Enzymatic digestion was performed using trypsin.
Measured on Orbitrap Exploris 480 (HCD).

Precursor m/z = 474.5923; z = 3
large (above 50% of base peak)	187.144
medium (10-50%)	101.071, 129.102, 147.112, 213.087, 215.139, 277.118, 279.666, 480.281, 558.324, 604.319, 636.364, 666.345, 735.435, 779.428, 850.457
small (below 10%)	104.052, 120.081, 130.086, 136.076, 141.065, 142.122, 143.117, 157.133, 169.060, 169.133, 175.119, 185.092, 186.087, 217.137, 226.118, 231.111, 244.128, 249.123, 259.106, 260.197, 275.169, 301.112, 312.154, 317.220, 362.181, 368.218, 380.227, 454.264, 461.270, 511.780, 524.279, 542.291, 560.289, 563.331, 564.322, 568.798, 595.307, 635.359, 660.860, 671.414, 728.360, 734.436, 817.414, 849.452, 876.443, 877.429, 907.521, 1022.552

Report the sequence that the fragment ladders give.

Taking the precursor at m/z 474.5923 with its charge of 3+, we get a neutral mass of 1420.755 Da.

We read the y series from the C-terminus, starting from water plus a proton (19.018):
y1 147.112: +128.094 = K
y2 260.197: +113.085 = L/I
y3 317.220: +57.023 = G
y4 480.281: +163.061 = Y
y5 595.307: +115.026 = D
y6 666.345: +71.038 = A
y7 779.428: +113.083 = L/I
y8 907.521: +128.093 = K
y9 1022.552: +115.031 = D
Gap between the last y ion and the whole peptide (MH+): 399.21 = an unread stretch

Result: <gap 399.21>DKLADYGLK, incomplete where a mass is shown. Leu and Ile weigh the same, so both are written L.

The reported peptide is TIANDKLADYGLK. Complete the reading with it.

399.21 = TIAN (calculated 399.212)
Total: 1420.756 Da calculated, 1420.755 Da from the precursor.

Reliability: 99%
Peak labels: y1-H2O at 129.10 | y1-NH3 at 130.09 | immonium Y at 136.08 | y1 at 147.11 | AN internal at 186.09 | a2 at 187.14 | b2 at 215.14 | DK internal at 244.13 | y2 at 260.20 | AND internal at 301.11 | y3 at 317.22 | y8(2+) at 454.26 | y4 at 480.28 | y9(2+) at 511.78 | y10-NH3(2+) at 560.29 | y10(2+) at 568.80 | y5 at 595.31 | y11(2+) at 604.32 | y12(2+) at 660.86 | y6 at 666.35 | y7 at 779.43 | y8 at 907.52 | y9 at 1022.55